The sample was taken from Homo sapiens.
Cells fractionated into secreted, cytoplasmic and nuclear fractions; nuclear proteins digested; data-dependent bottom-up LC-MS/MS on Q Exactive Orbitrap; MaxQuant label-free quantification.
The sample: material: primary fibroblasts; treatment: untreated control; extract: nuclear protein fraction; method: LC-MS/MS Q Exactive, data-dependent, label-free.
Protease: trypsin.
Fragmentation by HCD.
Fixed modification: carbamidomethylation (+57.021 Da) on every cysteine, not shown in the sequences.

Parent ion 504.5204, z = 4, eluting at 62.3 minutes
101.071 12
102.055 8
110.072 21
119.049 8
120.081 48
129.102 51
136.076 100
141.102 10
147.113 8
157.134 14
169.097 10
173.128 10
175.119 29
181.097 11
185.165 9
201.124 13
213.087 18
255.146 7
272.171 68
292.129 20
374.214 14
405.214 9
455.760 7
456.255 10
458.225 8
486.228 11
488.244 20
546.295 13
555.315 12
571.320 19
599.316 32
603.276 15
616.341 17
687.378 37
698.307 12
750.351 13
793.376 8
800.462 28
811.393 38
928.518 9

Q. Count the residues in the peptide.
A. It contains 17 residues.

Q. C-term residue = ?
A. Arginine, R.

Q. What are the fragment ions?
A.
175.119: y1 +R
272.171: y2 +P
488.244: y4 +SE
616.341: y5 +K
687.378: y6 +A
800.462: y7 +I
928.518: y8 +Q
546.295: y9 2+ +Y
599.316: b5
811.393: b7 +PD
255.146: y2-NH3
455.760: y8-H2O 2+
456.255: y8-NH3 2+
793.376: b7-H2O
157.134: a2
571.320: a5
213.087: PD internal
292.129: YQ internal
405.214: IYQ internal
486.228: AREE internal
101.071: imm. Q
102.055: imm. E
136.076: imm. Y

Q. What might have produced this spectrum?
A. LAREEPDIYQIAKSEPR, almost certain

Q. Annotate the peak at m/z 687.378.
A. The annotation at m/z 687.378 is y6, which stands for the last 6 residues (AKSEPR), charge 1+.

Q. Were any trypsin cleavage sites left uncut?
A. Yes; the enzyme missed 2, after R3 and K13.

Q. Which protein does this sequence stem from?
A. Tight junction protein 1 (TJP1, Q07157), residues 661 to 677.

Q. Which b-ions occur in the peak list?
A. b5 and b7.